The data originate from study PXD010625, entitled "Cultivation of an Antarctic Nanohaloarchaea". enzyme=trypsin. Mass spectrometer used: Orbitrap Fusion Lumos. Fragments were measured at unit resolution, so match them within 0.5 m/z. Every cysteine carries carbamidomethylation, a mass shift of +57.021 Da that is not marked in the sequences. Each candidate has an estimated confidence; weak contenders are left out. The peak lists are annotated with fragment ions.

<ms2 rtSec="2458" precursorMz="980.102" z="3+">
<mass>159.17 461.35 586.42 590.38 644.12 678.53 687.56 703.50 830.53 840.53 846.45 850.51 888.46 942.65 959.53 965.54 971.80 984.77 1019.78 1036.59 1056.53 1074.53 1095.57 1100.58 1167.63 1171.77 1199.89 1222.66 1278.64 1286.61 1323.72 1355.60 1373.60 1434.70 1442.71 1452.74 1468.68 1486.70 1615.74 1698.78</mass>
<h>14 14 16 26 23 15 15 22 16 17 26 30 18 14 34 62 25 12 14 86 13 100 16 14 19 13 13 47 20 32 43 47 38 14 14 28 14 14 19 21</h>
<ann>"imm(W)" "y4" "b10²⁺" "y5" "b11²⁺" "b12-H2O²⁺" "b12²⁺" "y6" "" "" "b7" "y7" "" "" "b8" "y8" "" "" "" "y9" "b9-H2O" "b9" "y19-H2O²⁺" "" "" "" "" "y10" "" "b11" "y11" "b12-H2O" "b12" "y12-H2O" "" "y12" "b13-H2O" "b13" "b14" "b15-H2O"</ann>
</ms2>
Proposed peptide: SVYDEHDIDPDSIETWADFIEEGQK, firm, 99%
Modified residues: none
Molecular formula: C129H184N30O49
Explained intensity: 80%
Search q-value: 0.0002